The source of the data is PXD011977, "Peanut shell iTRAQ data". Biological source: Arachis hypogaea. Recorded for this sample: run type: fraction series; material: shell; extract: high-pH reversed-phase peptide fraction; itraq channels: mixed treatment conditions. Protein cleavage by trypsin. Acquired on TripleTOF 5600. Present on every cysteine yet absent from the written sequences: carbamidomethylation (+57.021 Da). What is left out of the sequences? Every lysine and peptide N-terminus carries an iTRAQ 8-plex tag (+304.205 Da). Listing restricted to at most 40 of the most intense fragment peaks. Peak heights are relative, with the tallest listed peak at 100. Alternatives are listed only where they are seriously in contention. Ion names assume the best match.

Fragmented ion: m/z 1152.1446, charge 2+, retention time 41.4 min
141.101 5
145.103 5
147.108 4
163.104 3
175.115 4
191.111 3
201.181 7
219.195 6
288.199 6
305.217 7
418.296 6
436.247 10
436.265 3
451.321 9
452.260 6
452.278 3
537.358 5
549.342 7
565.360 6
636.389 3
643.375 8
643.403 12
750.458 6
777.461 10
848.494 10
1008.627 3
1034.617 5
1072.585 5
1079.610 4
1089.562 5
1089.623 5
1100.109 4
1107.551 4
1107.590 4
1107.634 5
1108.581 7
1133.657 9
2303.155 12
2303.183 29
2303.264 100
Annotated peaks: y2 at 288.199, y6 at 643.403, y10 at 1072.585, b1 at 436.247, b2 at 549.342, b4 at 777.461, b5 at 848.494, whole tag at 305.217
Putative peptide: MLLDAGGGIVVTNDGNAILR [high, 90%]
Elemental formula: C92[13C]7H171N28[15N]O31S | Error: +5.4 ppm | Matched intensity: 19% | Backbone bonds with an ion: 7 of 19 | Residues whose order the peaks leave open: L3-D4, G6-V10, V11-D14, G15-I18, L19-R20